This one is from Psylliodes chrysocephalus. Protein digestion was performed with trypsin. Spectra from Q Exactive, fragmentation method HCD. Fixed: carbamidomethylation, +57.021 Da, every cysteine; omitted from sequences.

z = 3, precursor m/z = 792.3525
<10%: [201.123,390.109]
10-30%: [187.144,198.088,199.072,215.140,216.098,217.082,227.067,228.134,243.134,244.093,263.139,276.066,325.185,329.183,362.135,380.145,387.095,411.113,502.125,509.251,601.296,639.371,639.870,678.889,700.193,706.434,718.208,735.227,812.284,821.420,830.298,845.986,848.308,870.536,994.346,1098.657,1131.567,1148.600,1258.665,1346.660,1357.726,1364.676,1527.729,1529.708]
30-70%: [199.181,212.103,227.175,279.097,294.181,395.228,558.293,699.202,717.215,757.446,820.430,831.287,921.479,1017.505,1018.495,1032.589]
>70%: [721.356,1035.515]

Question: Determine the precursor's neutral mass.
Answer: Computed: 2374.036 Da. Method: (m/z − 1.00728) × 3.

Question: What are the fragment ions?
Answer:
m/z 294.181: y2 +FK
m/z 395.228: y3 +T
m/z 558.293: y4 +Y
m/z 721.356: y5 +Y
m/z 820.430: y6 +V
m/z 921.479: y7 +T
m/z 1035.515: y8 +N
m/z 1148.600: y9 +L
m/z 1364.676: y11 +DT
m/z 1527.729: y12 +Y
m/z 735.227: b6
m/z 848.308: b7 +L
m/z 1017.505: y8-H2O
m/z 1018.495: y8-NH3
m/z 509.251: y8-H2O++
m/z 1131.567: y9-NH3
m/z 1346.660: y11-H2O
m/z 227.067: b2-H2O
m/z 387.095: b3-H2O
m/z 502.125: b4-H2O
m/z 717.215: b6-H2O
m/z 718.208: b6-NH3
m/z 830.298: b7-H2O
m/z 831.287: b7-NH3
m/z 994.346: b8-NH3
m/z 217.082: a2
m/z 187.144: internal-TL-CO
m/z 198.088: internal-NT-H2O
m/z 201.123: internal-TV
m/z 215.140: internal-TL
m/z 216.098: internal-NT
m/z 228.134: internal-LN
m/z 263.139: internal-VY
m/z 276.066: internal-DC
m/z 279.097: internal-YD
m/z 329.183: internal-NTL
m/z 362.135: internal-YDT-H2O
m/z 380.145: internal-YDT
m/z 390.109: internal-CDN

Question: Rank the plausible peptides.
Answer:
1. EDCDNTLYDTLNTVYYTFK: 99%

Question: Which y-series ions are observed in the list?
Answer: y2, y3, y4, y5, y6, y7, y8, y9, y11 and y12.

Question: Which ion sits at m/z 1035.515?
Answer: The m/z 1035.515 peak is y8, meaning the last 8 residues (NTVYYTFK), charge 1+.